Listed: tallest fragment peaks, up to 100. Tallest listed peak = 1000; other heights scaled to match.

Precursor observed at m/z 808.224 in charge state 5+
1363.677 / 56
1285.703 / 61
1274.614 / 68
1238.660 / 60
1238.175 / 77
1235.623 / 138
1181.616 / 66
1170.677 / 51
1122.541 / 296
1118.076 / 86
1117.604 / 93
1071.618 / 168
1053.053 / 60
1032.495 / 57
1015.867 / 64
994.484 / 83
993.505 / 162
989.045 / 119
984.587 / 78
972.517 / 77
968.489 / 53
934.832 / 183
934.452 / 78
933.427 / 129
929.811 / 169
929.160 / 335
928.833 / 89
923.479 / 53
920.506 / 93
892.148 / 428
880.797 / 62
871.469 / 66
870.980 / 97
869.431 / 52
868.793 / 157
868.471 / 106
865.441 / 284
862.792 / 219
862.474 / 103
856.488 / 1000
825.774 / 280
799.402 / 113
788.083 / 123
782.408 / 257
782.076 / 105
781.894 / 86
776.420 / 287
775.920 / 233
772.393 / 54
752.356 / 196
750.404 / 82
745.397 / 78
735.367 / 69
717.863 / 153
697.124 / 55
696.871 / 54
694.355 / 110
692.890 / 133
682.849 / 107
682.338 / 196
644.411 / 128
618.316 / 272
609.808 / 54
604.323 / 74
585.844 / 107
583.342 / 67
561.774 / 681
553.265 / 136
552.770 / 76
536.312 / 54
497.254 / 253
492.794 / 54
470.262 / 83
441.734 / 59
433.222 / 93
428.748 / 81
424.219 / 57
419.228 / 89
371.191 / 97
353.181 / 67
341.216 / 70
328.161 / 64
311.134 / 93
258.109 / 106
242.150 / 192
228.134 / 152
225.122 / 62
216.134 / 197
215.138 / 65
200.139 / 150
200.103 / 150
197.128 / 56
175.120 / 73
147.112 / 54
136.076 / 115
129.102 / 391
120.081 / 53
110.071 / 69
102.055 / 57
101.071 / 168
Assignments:
175.120: y1
644.411: y6
856.488: y8
428.748: y8(2+)
984.587: y9
492.794: y9(2+)
1071.618: y10
536.312: y10(2+)
1170.677: y11
585.844: y11(2+)
1285.703: y12
692.890: y13(2+)
750.404: y14(2+)
870.980: y16(2+)
920.506: y17(2+)
989.045: y18(2+)
1053.053: y19(2+)
1117.604: y20(2+)
745.397: y20(3+)
1181.616: y21(2+)
788.083: y21(3+)
1238.175: y22(2+)
825.774: y22(3+)
868.471: y23(3+)
892.148: y24(3+)
934.832: y25(3+)
972.517: y26(3+)
752.356: b6
865.441: b7
433.222: b7(2+)
993.505: b8
497.254: b8(2+)
1122.541: b9
561.774: b9(2+)
1235.623: b10
618.316: b10(2+)
1363.677: b11
682.338: b11(2+)
717.863: b12(2+)
781.894: b13(2+)
862.474: y16-NH3(2+)
424.219: b7-H2O(2+)
552.770: b9-H2O(2+)
553.265: b9-NH3(2+)
609.808: b10-NH3(2+)
197.128: int(LT-H2O)
200.103: int(QA)
200.139: int(VQ-CO)
215.138: int(LT)
216.134: int(SK)
228.134: int(VQ)
242.150: int(IQ)
258.109: int(QE)
328.161: int(QAQ)
341.216: int(VQI)
353.181: int(EIQ-H2O)
371.191: int(EIQ)
101.071: immonium Q
102.055: immonium E
110.071: immonium H
Peptide: KLHDEEIQELQAQIQEQHVQIDVDVSKPDLTAALR
Confidence: 99%
Also possible: none close
Calculated monoisotopic mass: 4036.0865 Da; Explained intensity: 67%; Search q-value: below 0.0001; Protein: Vimentin (Vim, P20152); Location: 236-270; Residues the ladder does not order: K1-E6, Q20-I21, P28-D29, L30-L34

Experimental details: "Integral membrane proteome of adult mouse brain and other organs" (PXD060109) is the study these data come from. The sample was sourced from Mus musculus. Sample details: genotype: wild type; material: spleen; extract: integral membrane fraction (carbonate-extracted); time: adult. For digestion, trypsin was used.